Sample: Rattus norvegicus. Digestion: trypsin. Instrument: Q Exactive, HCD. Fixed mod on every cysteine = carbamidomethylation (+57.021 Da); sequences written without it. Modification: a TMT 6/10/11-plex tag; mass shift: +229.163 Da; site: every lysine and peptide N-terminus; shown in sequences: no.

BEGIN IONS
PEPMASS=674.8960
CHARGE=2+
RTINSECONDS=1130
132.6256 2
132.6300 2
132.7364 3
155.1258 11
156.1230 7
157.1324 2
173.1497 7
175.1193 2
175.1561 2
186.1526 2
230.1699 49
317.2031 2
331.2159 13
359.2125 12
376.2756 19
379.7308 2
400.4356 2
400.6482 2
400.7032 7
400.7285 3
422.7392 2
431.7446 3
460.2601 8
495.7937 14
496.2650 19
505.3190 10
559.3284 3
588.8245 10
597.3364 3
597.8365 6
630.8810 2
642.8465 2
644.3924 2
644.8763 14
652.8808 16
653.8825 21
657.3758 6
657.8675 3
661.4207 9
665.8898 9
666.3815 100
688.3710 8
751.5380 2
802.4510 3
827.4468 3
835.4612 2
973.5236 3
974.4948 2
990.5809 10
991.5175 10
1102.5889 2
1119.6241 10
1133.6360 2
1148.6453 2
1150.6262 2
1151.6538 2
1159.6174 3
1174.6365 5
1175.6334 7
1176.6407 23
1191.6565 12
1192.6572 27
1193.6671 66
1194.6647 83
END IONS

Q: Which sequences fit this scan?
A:
  ETVEREK, firm

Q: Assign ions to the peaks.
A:
376.2756  y1
505.3190  y2
661.4207  y3
990.5809  y6
495.7937  y6++
359.2125  b1
460.2601  b2
559.3284  b3
688.3710  b4
422.7392  b5++
973.5236  b6
644.3924  y3-NH3
827.4468  b5-NH3
331.2159  a1
665.8898  prec-H2O++
666.3815  prec-NH3++
230.1699  whole tag